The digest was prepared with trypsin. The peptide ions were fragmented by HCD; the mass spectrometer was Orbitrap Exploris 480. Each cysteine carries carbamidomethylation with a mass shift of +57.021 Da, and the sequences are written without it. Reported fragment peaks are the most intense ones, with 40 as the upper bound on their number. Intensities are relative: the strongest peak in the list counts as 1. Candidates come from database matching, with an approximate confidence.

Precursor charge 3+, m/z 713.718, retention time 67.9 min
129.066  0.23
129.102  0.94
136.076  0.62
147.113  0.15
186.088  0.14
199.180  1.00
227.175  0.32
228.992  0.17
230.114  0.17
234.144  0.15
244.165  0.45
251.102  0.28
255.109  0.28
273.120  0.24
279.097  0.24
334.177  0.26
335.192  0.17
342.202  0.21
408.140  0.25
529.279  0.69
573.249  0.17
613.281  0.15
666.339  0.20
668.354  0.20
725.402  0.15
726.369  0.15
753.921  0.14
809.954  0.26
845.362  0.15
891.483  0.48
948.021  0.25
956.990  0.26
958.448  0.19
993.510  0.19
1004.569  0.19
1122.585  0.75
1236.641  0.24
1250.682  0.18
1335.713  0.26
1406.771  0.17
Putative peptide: LLDYEVGVKPWLLYDTSK - 0.99
PTMs: none; Chemical formula: C102H155N21O29; Bonds covered: 10 of 17; Neutral mass: 2138.132 Da
What each peak is: 129.10 -> y1-H2O, 136.08 -> imm Y, 147.11 -> y1, 199.18 -> a2, 227.18 -> b2, 234.14 -> y2, 335.19 -> y3, 342.20 -> b3, 408.14 -> int DYE, 613.28 -> y5, 726.37 -> y6, 956.99 -> y16^2+, 1122.59 -> y9, 1250.68 -> y10, 1406.77 -> y12